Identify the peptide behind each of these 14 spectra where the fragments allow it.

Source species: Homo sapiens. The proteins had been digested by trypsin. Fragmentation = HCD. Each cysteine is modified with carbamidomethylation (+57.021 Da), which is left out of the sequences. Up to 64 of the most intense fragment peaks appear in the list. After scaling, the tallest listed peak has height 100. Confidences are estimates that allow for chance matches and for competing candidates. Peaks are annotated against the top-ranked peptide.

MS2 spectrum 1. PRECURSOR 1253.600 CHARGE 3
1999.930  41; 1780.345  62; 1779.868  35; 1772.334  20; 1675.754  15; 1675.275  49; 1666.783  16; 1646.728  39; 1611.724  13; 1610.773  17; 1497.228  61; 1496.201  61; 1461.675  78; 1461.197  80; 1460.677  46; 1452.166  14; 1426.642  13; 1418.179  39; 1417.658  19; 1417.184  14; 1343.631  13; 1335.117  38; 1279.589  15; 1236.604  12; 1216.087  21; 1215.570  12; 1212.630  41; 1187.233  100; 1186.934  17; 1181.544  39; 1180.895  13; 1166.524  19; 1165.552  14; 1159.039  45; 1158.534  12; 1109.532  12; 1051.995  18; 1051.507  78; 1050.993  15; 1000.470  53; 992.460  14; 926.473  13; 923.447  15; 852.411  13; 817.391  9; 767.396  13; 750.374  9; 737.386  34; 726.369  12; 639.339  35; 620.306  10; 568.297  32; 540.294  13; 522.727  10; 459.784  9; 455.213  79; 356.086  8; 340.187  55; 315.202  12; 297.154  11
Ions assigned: 297.154 = b3; 315.202 = y3; 340.187 = int. PLE; 455.213 = int. PLED; 568.297 = int. PLEDL; 639.339 = int. PLEDLA; 737.386 = y7; 750.374 = b7-NH3; 767.396 = b7; 852.411 = y8; 923.447 = y9; 1000.470 = y20 2+; 1050.993 = y21 2+; 1051.507 = y11; 1158.534 = y23 2+; 1159.039 = y23 2+ iso1; 1165.552 = y12; 1236.604 = y13; 1279.589 = y25 2+; 1335.117 = y26-NH3 2+; 1343.631 = y26 2+; 1417.184 = y27 2+; 1418.179 = b27 2+; 1452.166 = y28-NH3 2+; 1460.677 = y28 2+; 1461.675 = y15-NH3; 1496.201 = y29 2+; 1779.868 = y34 2+; 1999.930 = y20
ID: AQPLEDLASFQELSQTPGHTEELANGAADSFTSAPK via the M+1 peak (favoured); AQPLEDLASFQELSQ[+0.9840]TPGHTEELANGAADSFTSAPK (outside chance)

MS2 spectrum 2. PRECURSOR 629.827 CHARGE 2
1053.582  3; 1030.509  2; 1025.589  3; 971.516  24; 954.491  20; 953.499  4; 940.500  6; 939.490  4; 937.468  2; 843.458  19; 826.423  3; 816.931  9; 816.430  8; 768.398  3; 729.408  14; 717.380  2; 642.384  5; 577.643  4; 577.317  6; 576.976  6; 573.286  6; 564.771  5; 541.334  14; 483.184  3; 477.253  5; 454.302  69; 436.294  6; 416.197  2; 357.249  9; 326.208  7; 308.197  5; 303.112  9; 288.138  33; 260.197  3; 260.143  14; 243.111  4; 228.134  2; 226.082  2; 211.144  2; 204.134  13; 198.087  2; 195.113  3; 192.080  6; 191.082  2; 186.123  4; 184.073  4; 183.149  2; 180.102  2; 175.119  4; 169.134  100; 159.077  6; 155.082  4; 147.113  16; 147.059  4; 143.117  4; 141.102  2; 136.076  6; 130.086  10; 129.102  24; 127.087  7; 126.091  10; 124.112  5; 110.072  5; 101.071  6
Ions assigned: 101.071 = imm(Q); 129.102 = a1; 130.086 = y1-NH3; 147.113 = y1; 183.149 = int. PL-CO; 195.113 = int. PP; 211.144 = int. PL; 243.111 = int. QN; 260.143 = a2; 260.197 = y2; 288.138 = b2; 308.197 = int. PPL; 357.249 = y3; 416.197 = b3; 436.294 = y4-H2O; 454.302 = y4; 477.253 = y9-H2O 2+; 541.334 = y5; 642.384 = y6; 729.408 = y7; 826.423 = y8-NH3; 843.458 = y8; 953.499 = y9-H2O; 954.491 = y9-NH3; 971.516 = y9
ID: [+43.0058]-LMQNSTSPPLK (secure)
Bonds covered: 9 of 10

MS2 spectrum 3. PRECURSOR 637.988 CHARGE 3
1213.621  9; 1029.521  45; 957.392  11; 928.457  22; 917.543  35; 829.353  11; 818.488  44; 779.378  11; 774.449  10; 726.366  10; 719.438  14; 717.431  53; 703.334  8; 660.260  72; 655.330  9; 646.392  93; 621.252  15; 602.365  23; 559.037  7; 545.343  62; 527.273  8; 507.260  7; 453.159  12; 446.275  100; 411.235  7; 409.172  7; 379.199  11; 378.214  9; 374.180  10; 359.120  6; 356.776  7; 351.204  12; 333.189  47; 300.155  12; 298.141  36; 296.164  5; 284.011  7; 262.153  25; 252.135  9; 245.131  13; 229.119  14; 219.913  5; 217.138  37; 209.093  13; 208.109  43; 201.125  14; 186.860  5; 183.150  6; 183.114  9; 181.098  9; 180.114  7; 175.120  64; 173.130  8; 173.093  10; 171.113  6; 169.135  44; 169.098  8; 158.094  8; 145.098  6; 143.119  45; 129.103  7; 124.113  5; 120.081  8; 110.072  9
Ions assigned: 143.119 = int. AV-CO; 145.098 = int. TA-CO; 158.094 = y1-NH3; 169.098 = int. PA; 171.113 = int. AV; 173.093 = int. TA; 173.130 = int. VT-CO; 175.120 = y1; 183.114 = int. VT-H2O; 201.125 = int. VT; 229.119 = int. VE; 262.153 = y2; 298.141 = int. EPA; 300.155 = int. AVE; 333.189 = y3; 446.275 = y4; 545.343 = y5; 646.392 = y6; 717.431 = y7; 917.543 = y9
ID: [+43.0058]-Q[+0.9840]PAVEEPAEVTATVLASR (uncertain); [+43.0058]-QPAVEEPAEVTATVLASR via the M+1 peak (outside chance)

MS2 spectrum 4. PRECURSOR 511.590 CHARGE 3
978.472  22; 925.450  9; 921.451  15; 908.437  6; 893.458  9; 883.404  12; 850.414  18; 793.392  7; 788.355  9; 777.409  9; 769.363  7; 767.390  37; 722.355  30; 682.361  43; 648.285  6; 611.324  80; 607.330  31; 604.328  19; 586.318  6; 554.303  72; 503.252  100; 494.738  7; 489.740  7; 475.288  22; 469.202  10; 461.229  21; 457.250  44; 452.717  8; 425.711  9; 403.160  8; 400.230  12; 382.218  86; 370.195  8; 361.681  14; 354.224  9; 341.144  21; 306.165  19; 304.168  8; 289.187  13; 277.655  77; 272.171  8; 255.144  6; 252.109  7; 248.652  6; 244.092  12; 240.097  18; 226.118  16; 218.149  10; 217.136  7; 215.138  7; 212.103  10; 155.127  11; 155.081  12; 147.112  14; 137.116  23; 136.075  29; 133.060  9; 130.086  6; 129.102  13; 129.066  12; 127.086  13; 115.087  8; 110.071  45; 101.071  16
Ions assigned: 101.071 = imm(Q); 127.086 = int. GP-CO; 129.066 = int. AG; 155.081 = int. GP; 212.103 = int. GPG; 226.118 = int. PQ; 244.092 = int. QD; 255.144 = y2-NH3; 272.171 = y2; 277.655 = y6 2+; 304.168 = b6 2+; 306.165 = y7 2+; 341.144 = int. PQD; 354.224 = a4; 361.681 = b7 2+; 382.218 = b4; 400.230 = y4; 425.711 = b8 2+; 452.717 = b9-NH3 2+; 457.250 = y5; 461.229 = b9 2+; 469.202 = int. PQDQ; 489.740 = b10 2+; 554.303 = y6; 607.330 = b6; 611.324 = y7; 682.361 = y8; 722.355 = b7; 793.392 = y9-NH3; 850.414 = b8; 893.458 = a9; 921.451 = b9; 925.450 = y10; 978.472 = b10
ID: RGPAPQDQAGPGGAPR via the M+1 peak (probable)
Bonds covered: 9 of 15

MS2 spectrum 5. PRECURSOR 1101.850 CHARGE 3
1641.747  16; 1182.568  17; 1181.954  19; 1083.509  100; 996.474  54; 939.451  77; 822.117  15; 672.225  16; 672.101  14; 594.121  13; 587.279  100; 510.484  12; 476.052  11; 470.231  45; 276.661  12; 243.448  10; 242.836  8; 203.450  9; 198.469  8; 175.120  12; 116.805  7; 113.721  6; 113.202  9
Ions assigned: 175.120 = y1; 470.231 = y9 2+; 587.279 = y5; 939.451 = y9; 996.474 = y10; 1083.509 = y11; 1182.568 = y12; 1641.747 = y16
ID: NQDEINKNVMSAFGLTDDQVSGPPSAPAEDR via the M+1 peak (uncertain)

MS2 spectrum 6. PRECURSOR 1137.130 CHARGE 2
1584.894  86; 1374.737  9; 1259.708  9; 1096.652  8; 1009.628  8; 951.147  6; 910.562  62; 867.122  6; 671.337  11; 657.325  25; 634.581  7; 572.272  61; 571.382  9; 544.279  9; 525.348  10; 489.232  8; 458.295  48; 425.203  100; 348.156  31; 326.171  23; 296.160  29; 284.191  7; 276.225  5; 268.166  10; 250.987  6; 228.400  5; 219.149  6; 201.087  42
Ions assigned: 201.087 = int. AE; 296.160 = b3-NH3; 326.171 = int. PLD; 348.156 = int. AEF; 425.203 = b4-NH3; 458.295 = y4; 489.232 = int. PLDY; 571.382 = y5; 572.272 = b5-NH3; 671.337 = b6-NH3; 910.562 = y8; 1009.628 = y9; 1096.652 = y10; 1259.708 = y11; 1374.737 = y12; 1584.894 = y14
ID: QLAEFVPLDYSVPIEIPTIK via the M+1 peak (probable)
Bonds covered: 8 of 19

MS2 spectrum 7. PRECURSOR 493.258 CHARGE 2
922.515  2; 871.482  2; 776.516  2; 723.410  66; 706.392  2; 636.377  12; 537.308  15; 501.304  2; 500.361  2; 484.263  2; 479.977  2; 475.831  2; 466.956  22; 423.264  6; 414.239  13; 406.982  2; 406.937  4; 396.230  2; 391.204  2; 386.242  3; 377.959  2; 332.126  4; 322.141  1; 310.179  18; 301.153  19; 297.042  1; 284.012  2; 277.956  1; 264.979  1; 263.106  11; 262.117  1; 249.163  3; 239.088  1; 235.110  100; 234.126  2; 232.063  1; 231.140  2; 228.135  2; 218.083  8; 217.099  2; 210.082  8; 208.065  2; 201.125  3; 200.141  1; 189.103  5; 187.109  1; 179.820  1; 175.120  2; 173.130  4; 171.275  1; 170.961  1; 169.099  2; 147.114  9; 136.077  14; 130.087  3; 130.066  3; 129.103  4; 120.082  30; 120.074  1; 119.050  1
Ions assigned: 120.082 = imm(F); 129.103 = y1-H2O; 130.087 = y1-NH3; 136.077 = imm(Y); 147.114 = y1; 169.099 = int. SV-H2O; 187.109 = int. SV; 200.141 = int. NL-CO; 228.135 = int. NL; 235.110 = a2; 263.106 = b2; 301.153 = int. SVN; 310.179 = y2; 322.141 = a3; 332.126 = b3-H2O; 391.204 = int. NLY; 414.239 = int. SVNL; 423.264 = y3; 537.308 = y4; 636.377 = y5; 723.410 = y6
ID: N[+0.9840]FSVNLYK (secure)
Bonds covered: 6 of 7

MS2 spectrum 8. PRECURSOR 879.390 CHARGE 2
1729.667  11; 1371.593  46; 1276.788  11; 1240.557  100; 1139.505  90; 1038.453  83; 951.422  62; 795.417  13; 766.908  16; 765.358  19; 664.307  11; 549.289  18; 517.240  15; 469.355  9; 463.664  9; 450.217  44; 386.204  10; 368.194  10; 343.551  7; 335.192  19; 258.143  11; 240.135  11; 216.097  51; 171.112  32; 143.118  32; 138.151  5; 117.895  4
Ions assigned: 143.118 = a2; 171.112 = b2; 216.097 = int. SQ; 240.135 = b3-H2O; 258.143 = b3; 335.192 = y3; 368.194 = b4-H2O; 386.204 = b4; 450.217 = y4; 517.240 = b5; 549.289 = y5; 664.307 = y6; 765.358 = y7; 951.422 = y9; 1038.453 = y10; 1139.505 = y11; 1240.557 = y12; 1371.593 = y13
ID: GLSQMTTSADTDVDTSK via the M+1 peak (probable)
Bonds covered: 12 of 16

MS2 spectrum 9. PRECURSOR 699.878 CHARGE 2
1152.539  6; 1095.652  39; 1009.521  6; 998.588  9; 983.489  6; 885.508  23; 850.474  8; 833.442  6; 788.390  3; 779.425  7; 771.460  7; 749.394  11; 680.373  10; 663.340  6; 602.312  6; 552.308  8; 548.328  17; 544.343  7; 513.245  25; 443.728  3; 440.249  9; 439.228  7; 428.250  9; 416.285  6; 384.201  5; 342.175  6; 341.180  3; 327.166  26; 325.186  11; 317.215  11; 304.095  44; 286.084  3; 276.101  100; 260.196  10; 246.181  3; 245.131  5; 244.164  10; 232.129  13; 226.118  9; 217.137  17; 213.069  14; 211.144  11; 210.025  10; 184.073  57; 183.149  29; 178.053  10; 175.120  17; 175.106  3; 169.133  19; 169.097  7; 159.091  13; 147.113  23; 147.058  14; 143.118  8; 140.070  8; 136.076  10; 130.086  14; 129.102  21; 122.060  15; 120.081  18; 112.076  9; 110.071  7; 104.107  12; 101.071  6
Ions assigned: 101.071 = imm(Q); 129.102 = y1-H2O; 130.086 = y1-NH3; 147.058 = a1; 147.113 = y1; 246.181 = y2; 276.101 = a2; 286.084 = b2-H2O; 304.095 = b2; 317.215 = y3; 325.186 = int. PLN; 342.175 = int. LNN; 416.285 = y4; 439.228 = int. PLNN; 544.343 = y5; 548.328 = y10 2+; 552.308 = int. PLNNL; 680.373 = int. PLNNLQ; 771.460 = y7; 885.508 = y8; 998.588 = y9; 1095.652 = y10
ID: [+43.0058]-MEPLNNLQVAVK (probable)
Bonds covered: 9 of 11

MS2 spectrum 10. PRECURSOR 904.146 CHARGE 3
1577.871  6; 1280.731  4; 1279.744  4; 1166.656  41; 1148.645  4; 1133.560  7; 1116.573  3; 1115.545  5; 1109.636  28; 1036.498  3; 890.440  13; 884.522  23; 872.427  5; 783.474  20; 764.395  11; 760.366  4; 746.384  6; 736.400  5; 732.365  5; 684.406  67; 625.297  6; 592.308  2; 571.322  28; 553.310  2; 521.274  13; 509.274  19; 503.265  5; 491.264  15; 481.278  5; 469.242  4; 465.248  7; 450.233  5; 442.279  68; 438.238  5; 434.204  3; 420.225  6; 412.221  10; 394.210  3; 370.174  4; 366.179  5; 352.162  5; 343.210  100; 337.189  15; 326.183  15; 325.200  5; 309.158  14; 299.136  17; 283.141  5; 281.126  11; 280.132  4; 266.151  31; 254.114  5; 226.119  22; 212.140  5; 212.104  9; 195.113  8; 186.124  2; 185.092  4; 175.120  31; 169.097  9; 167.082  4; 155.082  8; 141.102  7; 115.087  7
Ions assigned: 141.102 = int. AP-CO; 155.082 = b2-H2O; 167.082 = int. PS-H2O; 169.097 = int. AP; 175.120 = y1; 185.092 = int. PS; 195.113 = int. PP; 212.104 = int. PN; 226.119 = b3-H2O; 266.151 = int. APP; 281.126 = int. PNS-H2O; 283.141 = int. APN; 299.136 = int. PNS; 325.200 = y3-H2O; 326.183 = y3-NH3; 337.189 = int. APPA; 343.210 = y3; 370.174 = int. SAPN; 412.221 = int. PSNL; 420.225 = b5-H2O; 438.238 = b5; 442.279 = y4; 450.233 = int. PPAPS; 469.242 = int. PSNLG; 481.278 = a6; 491.264 = b6-H2O; 509.274 = b6; 521.274 = int. PPAPSA; 553.310 = y5-H2O; 571.322 = y5; 684.406 = y6; 736.400 = a9; 746.384 = b9-H2O; 764.395 = b9; 783.474 = y7; 884.522 = y8; 1109.636 = y10; 1115.545 = b13-H2O; 1133.560 = b13; 1148.645 = y11-H2O; 1166.656 = y11; 1279.744 = y12; 1577.871 = y15
ID: ATAPPAPSAPNSAPSNLGPQTVLEVPAR (secure)
Bonds covered: 14 of 27

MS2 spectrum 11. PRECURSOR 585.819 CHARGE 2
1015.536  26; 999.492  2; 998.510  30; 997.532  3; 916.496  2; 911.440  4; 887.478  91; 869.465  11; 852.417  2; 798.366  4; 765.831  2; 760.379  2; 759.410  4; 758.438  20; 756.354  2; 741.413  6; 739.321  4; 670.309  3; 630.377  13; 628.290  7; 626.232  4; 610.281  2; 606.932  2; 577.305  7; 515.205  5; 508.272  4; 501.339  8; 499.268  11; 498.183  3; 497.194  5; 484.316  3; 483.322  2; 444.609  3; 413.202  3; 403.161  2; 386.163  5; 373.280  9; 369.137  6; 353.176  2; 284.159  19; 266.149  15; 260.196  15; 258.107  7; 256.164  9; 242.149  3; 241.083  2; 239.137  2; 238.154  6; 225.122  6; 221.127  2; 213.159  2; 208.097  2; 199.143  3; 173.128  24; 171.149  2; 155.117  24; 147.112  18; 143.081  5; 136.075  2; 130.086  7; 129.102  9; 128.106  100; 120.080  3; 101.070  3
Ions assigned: 101.070 = imm(Q); 128.106 = a1; 129.102 = y1-H2O; 130.086 = y1-NH3; 147.112 = y1; 242.149 = int. QL; 256.164 = a2; 258.107 = int. QE; 260.196 = y2; 266.149 = b2-H2O; 284.159 = b2; 373.280 = y3; 386.163 = int. QEQ; 413.202 = b3; 484.316 = y4-NH3; 499.268 = y8-H2O 2+; 501.339 = y4; 508.272 = y8 2+; 515.205 = int. QEQE; 577.305 = p-NH3 2+; 630.377 = y5; 670.309 = b5; 741.413 = y6-NH3; 758.438 = y6; 798.366 = b6; 869.465 = y7-H2O; 887.478 = y7; 911.440 = b7; 997.532 = y8-H2O; 998.510 = y8-NH3; 1015.536 = y8
ID: [+42.0106]-LQEQEQLLK (secure)
Bonds covered: 8 of 8

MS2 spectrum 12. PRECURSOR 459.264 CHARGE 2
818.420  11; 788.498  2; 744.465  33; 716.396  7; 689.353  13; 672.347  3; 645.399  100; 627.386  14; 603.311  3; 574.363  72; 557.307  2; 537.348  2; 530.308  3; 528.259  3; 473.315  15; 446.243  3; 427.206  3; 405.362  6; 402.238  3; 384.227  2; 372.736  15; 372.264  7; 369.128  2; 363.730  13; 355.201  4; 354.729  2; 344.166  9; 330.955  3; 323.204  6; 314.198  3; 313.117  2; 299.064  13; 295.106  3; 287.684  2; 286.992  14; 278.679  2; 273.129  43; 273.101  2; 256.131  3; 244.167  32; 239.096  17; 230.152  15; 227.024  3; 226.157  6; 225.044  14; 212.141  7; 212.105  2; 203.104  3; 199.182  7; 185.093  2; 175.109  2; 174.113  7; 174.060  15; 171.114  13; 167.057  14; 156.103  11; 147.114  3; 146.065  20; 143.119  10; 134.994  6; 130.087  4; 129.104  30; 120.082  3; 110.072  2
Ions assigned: 129.104 = y1-H2O; 130.087 = y1-NH3; 143.119 = int. VA-CO; 146.065 = a1; 147.114 = y1; 171.114 = int. VA; 174.060 = b1; 175.109 = int. TT-CO; 185.093 = int. TT-H2O; 203.104 = int. TT; 212.141 = int. TK-H2O; 226.157 = y2-H2O; 230.152 = int. TK; 244.167 = y2; 273.129 = b2; 278.679 = y5-H2O 2+; 287.684 = y5 2+; 314.198 = y6-H2O 2+; 323.204 = y6 2+; 344.166 = b3; 363.730 = y7-H2O 2+; 372.264 = y3; 372.736 = y7 2+; 402.238 = int. ATTK; 427.206 = b4-H2O; 473.315 = y4; 528.259 = b5-H2O; 574.363 = y5; 627.386 = y6-H2O; 645.399 = y6; 744.465 = y7
ID: [+42.0106]-MVATTKPK (secure)
Bonds covered: 7 of 7

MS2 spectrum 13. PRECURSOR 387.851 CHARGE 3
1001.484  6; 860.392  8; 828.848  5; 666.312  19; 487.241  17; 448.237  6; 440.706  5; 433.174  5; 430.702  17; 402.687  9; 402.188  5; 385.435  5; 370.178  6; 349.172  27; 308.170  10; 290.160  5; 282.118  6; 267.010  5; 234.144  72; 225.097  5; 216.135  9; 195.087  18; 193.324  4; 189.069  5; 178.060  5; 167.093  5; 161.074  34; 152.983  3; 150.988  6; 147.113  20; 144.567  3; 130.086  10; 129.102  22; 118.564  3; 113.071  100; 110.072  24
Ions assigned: 110.072 = imm(H); 129.102 = y1-H2O; 130.086 = y1-NH3; 147.113 = y1; 161.074 = a2; 167.093 = int. GH-CO; 189.069 = b2; 195.087 = int. GH; 216.135 = y2-H2O; 225.097 = int. HS; 234.144 = y2; 282.118 = int. GHS; 308.170 = int. IGH; 349.172 = y3; 402.188 = y7 2+; 430.702 = y8 2+; 433.174 = int. SMVN[+0.9840]; 448.237 = y4; 487.241 = y9 2+; 666.312 = y6; 860.392 = y8
ID: GMIGHSMVN[+0.9840]SK (secure)
Bonds covered: 8 of 10

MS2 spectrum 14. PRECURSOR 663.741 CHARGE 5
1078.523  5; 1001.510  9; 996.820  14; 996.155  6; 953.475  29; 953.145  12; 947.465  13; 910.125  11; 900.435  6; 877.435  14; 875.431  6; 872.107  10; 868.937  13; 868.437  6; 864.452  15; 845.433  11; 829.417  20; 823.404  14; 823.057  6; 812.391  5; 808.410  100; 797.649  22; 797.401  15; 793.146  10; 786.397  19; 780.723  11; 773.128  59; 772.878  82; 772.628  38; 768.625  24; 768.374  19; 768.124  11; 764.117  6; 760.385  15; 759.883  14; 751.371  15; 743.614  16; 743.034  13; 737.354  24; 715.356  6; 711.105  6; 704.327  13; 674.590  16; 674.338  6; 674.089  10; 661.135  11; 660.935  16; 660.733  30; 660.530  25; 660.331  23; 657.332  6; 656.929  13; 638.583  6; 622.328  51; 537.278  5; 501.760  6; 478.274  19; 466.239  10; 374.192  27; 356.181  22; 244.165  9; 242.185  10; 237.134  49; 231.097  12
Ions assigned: 466.239 = y3; 622.328 = y5; 660.331 = p-NH3 5+; 660.530 = p-NH3 5+ iso1; 660.733 = p-NH3 5+ iso2; 660.935 = p-NH3 5+ iso3; 704.327 = y11 2+; 737.354 = y6; 786.397 = y19 3+; 829.417 = y20 3+; 872.107 = y21 3+; 900.435 = y14-NH3 2+; 910.125 = y22 3+; 953.145 = y23 3+; 953.475 = y23 3+ iso1; 996.155 = y24 3+; 1078.523 = y17-NH3 2+
ID: KVTEENKELANELRRPPLCYHN[+0.9840]GVQYR (probable)
Bonds covered: 10 of 26